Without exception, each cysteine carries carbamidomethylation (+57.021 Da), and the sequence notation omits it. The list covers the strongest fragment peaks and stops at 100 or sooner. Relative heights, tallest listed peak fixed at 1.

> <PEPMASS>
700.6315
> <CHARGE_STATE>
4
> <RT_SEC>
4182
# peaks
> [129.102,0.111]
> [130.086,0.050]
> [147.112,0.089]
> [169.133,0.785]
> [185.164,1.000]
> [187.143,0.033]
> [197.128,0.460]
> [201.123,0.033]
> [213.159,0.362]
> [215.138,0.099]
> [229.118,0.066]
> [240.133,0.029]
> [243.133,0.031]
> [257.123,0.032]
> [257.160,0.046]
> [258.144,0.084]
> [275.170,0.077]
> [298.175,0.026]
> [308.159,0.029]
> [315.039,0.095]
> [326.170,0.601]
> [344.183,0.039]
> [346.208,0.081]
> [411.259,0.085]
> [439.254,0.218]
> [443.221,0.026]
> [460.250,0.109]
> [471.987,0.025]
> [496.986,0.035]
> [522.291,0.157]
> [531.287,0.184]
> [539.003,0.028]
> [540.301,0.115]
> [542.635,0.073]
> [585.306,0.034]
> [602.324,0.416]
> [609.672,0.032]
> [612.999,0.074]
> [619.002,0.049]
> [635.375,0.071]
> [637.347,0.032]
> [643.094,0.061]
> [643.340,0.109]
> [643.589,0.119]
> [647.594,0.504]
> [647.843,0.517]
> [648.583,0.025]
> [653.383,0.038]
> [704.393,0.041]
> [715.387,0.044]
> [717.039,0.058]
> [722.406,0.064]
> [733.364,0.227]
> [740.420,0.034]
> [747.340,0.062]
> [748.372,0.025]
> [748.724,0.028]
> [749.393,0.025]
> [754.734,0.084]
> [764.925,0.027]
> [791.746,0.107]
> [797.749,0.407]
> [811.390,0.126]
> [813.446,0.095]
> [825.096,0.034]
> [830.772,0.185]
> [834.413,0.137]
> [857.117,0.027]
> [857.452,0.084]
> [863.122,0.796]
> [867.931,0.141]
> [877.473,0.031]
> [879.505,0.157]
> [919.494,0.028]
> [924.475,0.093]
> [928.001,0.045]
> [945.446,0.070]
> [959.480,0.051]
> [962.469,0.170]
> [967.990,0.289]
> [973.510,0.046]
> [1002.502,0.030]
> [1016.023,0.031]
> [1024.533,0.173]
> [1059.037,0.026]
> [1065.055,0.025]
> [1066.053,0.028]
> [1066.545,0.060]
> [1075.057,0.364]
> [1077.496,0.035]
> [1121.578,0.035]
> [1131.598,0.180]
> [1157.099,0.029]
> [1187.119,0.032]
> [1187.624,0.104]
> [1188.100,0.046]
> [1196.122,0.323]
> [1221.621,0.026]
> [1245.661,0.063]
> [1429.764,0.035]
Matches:
1) IVPVEITISLLKREMDQTMAANAQK [99%]
Chemical formula: C121H211N33O38S2
Theoretical neutral mass: 2798.5034 Da
Share of listed intensity explained: 81%
Cleavages seen: 21 of 24
Observed mass: 2798.497 Da
Matched peaks:
  147.11 y1
  275.17 y2
  346.21 y3
  460.25 y4
  531.29 y5
  602.32 y6
  733.36 y7
  834.41 y8
  962.47 y9
  1077.50 y10
  747.34 y13 2+
  811.39 y14 2+
  867.93 y15 2+
  924.48 y16 2+
  967.99 y17 2+
  1024.53 y18 2+
  1075.06 y19 2+
  717.04 y19 3+
  1131.60 y20 2+
  754.73 y20 3+
  1196.12 y21 2+
  797.75 y21 3+
  1245.66 y22 2+
  830.77 y22 3+
  863.12 y23 3+
  647.59 y23 4+
  213.16 b2
  129.10 y1-H2O
  130.09 y1-NH3
  257.16 y2-H2O
  258.14 y2-NH3
  443.22 y4-NH3
  945.45 y9-NH3
  959.48 y17-NH3 2+
  1016.02 y18-NH3 2+
  1066.05 y19-H2O 2+
  1066.55 y19-NH3 2+
  1187.12 y21-H2O 2+
  185.16 a2
  169.13 VP-CO internal
  187.14 IT-CO internal
  197.13 VP internal
  201.12 IS internal
  215.14 IT internal
  229.12 VE internal
  243.13 EI internal
  257.12 AAN internal
  308.16 PVE-H2O internal
  326.17 PVE internal
  344.18 EIT internal
  439.25 PVEI internal
  540.30 PVEIT internal
  653.38 PVEITI internal
  647.84 y23 4+ iso1

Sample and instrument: organism=Homo sapiens. Protease used: trypsin. The data were collected using HCD fragmentation.